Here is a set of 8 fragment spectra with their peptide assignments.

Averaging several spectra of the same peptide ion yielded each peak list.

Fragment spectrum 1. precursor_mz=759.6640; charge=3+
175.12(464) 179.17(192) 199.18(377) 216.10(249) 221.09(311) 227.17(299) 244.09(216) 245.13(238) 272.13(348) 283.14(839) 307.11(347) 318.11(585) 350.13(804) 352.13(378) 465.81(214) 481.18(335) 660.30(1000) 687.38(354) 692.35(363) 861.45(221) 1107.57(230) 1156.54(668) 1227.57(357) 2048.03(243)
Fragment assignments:
175.12	y1 +R
692.35	y6
1156.54	y10
1227.57	y11 +A
352.13	b3 +GMY
318.11	MAD internal
481.18	YMAD internal
Shortlist: {"GMYFYMADAATFTDC[+57.0215]ATGKR": "highly likely"}
Chemical formula: C99H145N25O31S3
Monoisotopic mass: 2275.9700 Da
Intensity explained: 33%
Backbone bonds with an ion: 5 of 19

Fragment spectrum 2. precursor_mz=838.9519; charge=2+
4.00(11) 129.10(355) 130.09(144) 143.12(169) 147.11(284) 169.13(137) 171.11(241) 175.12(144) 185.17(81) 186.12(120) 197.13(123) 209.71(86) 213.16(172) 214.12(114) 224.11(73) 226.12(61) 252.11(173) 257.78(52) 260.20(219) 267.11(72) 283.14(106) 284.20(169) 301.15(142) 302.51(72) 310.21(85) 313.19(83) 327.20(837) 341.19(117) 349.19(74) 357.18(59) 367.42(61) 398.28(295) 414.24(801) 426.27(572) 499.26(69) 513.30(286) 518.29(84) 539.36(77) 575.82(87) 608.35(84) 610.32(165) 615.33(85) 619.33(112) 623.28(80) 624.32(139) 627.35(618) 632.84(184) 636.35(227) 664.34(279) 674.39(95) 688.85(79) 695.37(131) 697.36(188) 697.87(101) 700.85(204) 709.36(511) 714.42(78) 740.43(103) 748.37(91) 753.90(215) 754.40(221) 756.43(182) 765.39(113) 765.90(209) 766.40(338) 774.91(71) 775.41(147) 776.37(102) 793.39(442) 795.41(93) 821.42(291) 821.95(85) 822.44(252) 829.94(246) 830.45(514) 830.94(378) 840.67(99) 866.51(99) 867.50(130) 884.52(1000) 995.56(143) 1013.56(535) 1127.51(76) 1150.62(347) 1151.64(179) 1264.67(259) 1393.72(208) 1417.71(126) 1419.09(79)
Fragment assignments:
147.11	y1 +K
260.20	y2 +L
518.29	y4 +EE
674.39	y5 +R
884.52	y7 +PL
1013.56	y8 +E
1150.62	y9 +H
575.82	y9^2+
1264.67	y10 +N
632.84	y10^2+
1393.72	y11 +E
697.36	y11^2+
753.90	y12^2+ +I
171.11	b2 +GI
284.20	b3 +I
664.34	b6 +ENH
793.39	b7 +E
1417.71	b12
709.36	b12^2+
765.90	b13^2+ +L
129.10	y1-H2O
130.09	y1-NH3
866.51	y7-H2O
867.50	y7-NH3
995.56	y8-H2O
624.32	y10-NH3^2+
688.85	y11-NH3^2+
776.37	b7-NH3
700.85	b12-NH3^2+
143.12	a2
636.35	a6
765.39	a7
829.94	parent-H2O^2+
830.45	parent-NH3^2+
224.11	NH-CO internal
252.11	NH internal
267.11	HE internal
357.18	IEN internal
697.87	y11^2+ 13C
754.40	y12^2+ 13C
766.40	b13^2+ 13C
830.94	parent-NH3^2+ 13C
Shortlist: {"GIIENHEPLREELK": "almost certain"}
Chemical formula: C73H121N21O24
Monoisotopic mass: 1675.8893 Da
Intensity explained: 55%
Backbone bonds with an ion: 10 of 13

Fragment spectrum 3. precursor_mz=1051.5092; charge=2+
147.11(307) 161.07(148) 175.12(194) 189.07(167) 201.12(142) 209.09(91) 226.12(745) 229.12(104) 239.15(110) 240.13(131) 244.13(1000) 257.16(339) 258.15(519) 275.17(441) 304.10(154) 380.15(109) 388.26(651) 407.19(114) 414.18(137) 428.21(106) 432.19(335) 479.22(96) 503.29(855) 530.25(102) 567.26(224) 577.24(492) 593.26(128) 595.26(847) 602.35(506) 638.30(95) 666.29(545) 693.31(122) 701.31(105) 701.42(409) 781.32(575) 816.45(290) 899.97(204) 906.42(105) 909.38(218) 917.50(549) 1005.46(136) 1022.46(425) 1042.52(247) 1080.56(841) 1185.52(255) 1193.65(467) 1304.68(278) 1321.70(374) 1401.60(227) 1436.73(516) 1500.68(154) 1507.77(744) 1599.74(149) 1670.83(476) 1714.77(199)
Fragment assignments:
147.11	y1 +K
275.17	y2 +Q
388.26	y3 +L
503.29	y4 +D
602.35	y5 +V
701.42	y6 +V
816.45	y7 +D
917.50	y8 +T
1080.56	y9 +Y
1193.65	y10 +L
1321.70	y11 +Q
1436.73	y12 +D
1507.77	y13 +A
1670.83	y14 +Y
899.97	y15^2+ +K
189.07	b2 +GM
304.10	b3 +D
432.19	b4 +K
595.26	b5 +Y
666.29	b6 +A
781.32	b7 +D
909.38	b8 +Q
1022.46	b9 +L
1185.52	b10 +Y
1401.60	b12 +TD
701.31	b12^2+
1500.68	b13 +V
1599.74	b14 +V
1714.77	b15 +D
257.16	y2-H2O
258.15	y2-NH3
1304.68	y11-NH3
414.18	b4-H2O
577.24	b5-H2O
161.07	a2
567.26	a5
638.30	a6
201.12	DL-CO internal
229.12	DL internal
244.13	DK internal
380.15	YTD internal
407.19	DKY internal
428.21	ADQL internal
479.22	YTDV internal
Shortlist: {"GMDKYADQLYTDVVDLQK": "almost certain"}
Chemical formula: C92H144N22O32S
Monoisotopic mass: 2101.0038 Da
Intensity explained: 88%
Backbone bonds with an ion: 16 of 17

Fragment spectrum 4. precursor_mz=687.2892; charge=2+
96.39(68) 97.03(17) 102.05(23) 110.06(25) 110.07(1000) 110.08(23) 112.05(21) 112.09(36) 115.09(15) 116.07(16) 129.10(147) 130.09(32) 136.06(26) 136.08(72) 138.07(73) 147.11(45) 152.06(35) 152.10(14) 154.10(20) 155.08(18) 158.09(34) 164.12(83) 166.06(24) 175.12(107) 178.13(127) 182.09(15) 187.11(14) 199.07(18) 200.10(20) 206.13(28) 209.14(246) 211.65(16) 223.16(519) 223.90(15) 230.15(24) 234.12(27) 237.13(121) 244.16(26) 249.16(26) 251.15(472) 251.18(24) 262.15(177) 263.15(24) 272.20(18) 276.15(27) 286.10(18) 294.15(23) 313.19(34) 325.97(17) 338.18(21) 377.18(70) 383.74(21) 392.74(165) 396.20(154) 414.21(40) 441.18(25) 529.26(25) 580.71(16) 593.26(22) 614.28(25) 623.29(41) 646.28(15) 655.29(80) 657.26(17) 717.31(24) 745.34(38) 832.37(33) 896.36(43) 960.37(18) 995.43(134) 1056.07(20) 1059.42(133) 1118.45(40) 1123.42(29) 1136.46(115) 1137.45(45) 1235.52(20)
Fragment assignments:
147.11	y1 +K
294.15	y2 +M[+15.9949]
441.18	y3 +M[+15.9949]
657.26	y5 +SE
960.37	y8 +SSE
1123.42	y9 +Y
251.15	b2 +HL
414.21	b3 +Y
717.31	b6 +SSE
129.10	y1-H2O
130.09	y1-NH3
230.15	y2-CH4SO
377.18	y3-CH4SO
593.26	y5-CH4SO
896.36	y8-CH4SO
1059.42	y9-CH4SO
396.20	b3-H2O
223.16	a2
655.29	parent-CH4SO^2+
102.05	Imm-E
110.07	Imm-H
136.08	Imm-Y
Shortlist: {"HLYSSESEM[+15.9949]M[+15.9949]K": "almost certain"}
Chemical formula: C56H88N14O22S2
Monoisotopic mass: 1372.5639 Da
Intensity explained: 55%
Backbone bonds with an ion: 6 of 10

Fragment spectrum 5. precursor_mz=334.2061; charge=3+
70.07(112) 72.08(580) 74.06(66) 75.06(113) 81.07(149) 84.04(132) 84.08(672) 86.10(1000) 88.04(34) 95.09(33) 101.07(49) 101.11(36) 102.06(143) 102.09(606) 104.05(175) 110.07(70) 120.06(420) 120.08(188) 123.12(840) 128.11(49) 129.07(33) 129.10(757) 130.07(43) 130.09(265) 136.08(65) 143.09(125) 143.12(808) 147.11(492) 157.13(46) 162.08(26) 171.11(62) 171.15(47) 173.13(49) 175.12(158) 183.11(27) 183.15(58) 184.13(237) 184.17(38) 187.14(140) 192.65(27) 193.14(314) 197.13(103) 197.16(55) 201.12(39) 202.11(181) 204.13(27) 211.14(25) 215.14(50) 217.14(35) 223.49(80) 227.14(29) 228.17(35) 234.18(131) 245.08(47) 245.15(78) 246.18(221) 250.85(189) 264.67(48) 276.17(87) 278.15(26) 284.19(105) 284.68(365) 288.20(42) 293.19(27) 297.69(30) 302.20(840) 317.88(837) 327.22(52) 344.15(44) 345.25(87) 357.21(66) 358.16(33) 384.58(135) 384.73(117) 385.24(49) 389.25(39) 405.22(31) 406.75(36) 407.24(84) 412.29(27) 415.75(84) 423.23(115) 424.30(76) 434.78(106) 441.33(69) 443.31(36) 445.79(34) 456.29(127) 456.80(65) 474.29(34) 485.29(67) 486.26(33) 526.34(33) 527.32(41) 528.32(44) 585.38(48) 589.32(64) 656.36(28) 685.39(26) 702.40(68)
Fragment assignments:
147.11	y1 +K
74.06	y1^2+
246.18	y2 +V
345.25	y3 +V
173.13	y3^2+
474.29	y4 +E
589.32	y5 +D
702.40	y6 +I
415.75	y7^2+ +K
171.11	b2 +GI
412.29	b4 +KI
527.32	b5 +D
656.36	b6 +E
129.10	y1-H2O
130.09	y1-NH3
228.17	y2-H2O
406.75	y7-H2O^2+
407.24	y7-NH3^2+
143.12	a2
344.15	DEV internal
357.21	KID internal
358.16	IDE internal
486.26	KIDE internal
72.08	Imm-V
84.04	Imm-E-H2O
84.08	Imm-K-NH3
86.10	Imm-L/I
88.04	Imm-D
101.11	Imm-K
102.06	Imm-E
Shortlist: {"GIKIDEVVK": "almost certain"}
Chemical formula: C45H81N11O14
Monoisotopic mass: 999.5964 Da
Intensity explained: 40%
Backbone bonds with an ion: 7 of 8

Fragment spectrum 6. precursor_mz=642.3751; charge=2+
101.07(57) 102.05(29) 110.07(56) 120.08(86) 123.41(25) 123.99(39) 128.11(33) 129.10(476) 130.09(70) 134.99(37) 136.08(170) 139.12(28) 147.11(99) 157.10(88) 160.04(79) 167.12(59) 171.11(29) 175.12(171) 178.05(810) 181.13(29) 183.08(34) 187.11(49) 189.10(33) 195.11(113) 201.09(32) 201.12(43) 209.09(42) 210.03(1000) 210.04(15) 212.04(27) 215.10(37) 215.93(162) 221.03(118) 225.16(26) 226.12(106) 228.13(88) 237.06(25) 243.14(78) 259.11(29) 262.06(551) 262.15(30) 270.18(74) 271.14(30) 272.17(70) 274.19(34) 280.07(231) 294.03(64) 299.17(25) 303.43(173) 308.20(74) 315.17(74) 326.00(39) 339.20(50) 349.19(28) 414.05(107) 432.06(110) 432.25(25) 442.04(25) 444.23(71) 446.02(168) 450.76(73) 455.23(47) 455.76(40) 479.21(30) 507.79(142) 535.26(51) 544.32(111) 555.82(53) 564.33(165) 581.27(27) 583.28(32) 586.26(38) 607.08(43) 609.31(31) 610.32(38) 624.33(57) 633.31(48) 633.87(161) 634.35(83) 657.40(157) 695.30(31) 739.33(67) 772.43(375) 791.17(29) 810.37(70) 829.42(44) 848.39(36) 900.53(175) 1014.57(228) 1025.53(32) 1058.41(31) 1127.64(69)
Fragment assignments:
175.12	y1 +R
274.19	y2 +V
544.32	y5 +NGV
657.40	y6 +I
772.43	y7 +D
900.53	y8 +K
450.76	y8^2+
1014.57	y9 +N
507.79	y9^2+
1127.64	y10 +I
564.33	y10^2+
157.10	b2 +GV
270.18	b3 +I
555.82	y10-NH3^2+
610.32	b6-NH3
129.10	a2
633.87	parent-NH3^2+
271.14	NGV internal
Shortlist: {"GVINKDINGVVR": "almost certain"}
Chemical formula: C55H98N18O17
Monoisotopic mass: 1282.7357 Da
Intensity explained: 29%
Backbone bonds with an ion: 8 of 11

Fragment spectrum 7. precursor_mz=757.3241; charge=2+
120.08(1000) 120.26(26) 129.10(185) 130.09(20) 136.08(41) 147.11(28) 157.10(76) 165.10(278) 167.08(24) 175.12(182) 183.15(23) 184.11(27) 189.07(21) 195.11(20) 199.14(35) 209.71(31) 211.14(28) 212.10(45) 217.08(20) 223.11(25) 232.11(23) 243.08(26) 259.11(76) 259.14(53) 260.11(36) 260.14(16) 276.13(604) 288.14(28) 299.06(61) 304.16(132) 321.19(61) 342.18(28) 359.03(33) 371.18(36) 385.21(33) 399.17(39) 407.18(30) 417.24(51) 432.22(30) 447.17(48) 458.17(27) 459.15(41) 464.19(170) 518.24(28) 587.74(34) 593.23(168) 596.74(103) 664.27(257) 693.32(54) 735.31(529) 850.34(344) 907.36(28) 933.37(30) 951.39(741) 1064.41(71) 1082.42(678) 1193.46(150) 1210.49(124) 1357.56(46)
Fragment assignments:
175.12	y1 +R
464.19	y3 +C[+57.0215]E
593.23	y4 +E
664.27	y5 +A
735.31	y6 +A
850.34	y7 +D
951.39	y8 +T
1082.42	y9 +M
1357.56	y11 +FQ
157.10	b2 +GV
304.16	b3 +F
432.22	b4 +Q
1210.49	b11
447.17	y3-NH3
933.37	y8-H2O
1064.41	y9-H2O
596.74	y10-H2O^2+
1193.46	b11-NH3
129.10	a2
217.08	TD internal
232.11	QM-CO internal
260.11	QM internal
276.13	FQ internal
407.18	FQM internal
120.08	Imm-F
Shortlist: {"GVFQMTDAAEC[+57.0215]ER": "almost certain"}
Chemical formula: C61H96N18O23S2
Monoisotopic mass: 1512.6337 Da
Intensity explained: 80%
Backbone bonds with an ion: 11 of 12

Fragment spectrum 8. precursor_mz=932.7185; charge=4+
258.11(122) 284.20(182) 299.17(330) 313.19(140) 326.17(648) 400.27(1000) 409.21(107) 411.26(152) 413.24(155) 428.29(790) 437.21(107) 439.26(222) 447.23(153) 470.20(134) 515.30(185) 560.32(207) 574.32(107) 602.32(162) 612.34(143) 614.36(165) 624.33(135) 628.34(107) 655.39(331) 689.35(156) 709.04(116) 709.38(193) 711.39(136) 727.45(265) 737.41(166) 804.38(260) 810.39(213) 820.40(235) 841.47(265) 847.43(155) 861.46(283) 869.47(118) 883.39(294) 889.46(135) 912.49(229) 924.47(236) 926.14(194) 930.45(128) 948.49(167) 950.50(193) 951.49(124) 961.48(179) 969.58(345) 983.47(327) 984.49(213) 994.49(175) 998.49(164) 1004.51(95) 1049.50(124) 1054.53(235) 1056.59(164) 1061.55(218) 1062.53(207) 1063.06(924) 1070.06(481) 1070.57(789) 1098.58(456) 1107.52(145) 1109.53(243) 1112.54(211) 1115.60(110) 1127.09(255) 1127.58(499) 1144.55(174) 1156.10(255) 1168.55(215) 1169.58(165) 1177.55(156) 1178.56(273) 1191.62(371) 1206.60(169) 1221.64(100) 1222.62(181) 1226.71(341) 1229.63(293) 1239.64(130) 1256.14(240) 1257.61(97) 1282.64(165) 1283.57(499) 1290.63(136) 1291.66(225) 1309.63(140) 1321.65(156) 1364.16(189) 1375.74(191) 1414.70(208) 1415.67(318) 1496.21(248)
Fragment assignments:
400.27	y3 +PKR
515.30	y4 +D
614.36	y5 +V
727.45	y6 +L
1056.59	y9 +ETV
1226.71	y11 +GI
950.50	y16^2+
1063.06	y18^2+ +PQ
709.04	y18^3+
1098.58	y19^2+ +A
1156.10	y20^2+ +D
1191.62	y21^2+ +A
1256.14	y22^2+ +E
1364.16	y24^2+ +SE
1414.70	y25^2+ +T
1496.21	y26^2+ +Y
299.17	b3 +GIQ
624.33	b6 +PDL
737.41	b7 +I
1054.53	y18-NH3^2+
984.49	b9-NH3
1070.57	b10-H2O
258.11	ADA internal
284.20	LGI internal
326.17	PDL internal
413.24	LGIE internal
439.26	PDLI internal
602.32	PDLIY internal
709.38	y18^3+ 13C
Shortlist: {"GIQPDLIYTSEEADAPQYMEHLGIETVLVDPKR": "almost certain"}
Chemical formula: C165H259N41O55S
Monoisotopic mass: 3726.8451 Da
Intensity explained: 40%
Backbone bonds with an ion: 17 of 32

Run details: Sample origin: Escherichia coli. Fragmented using HCD.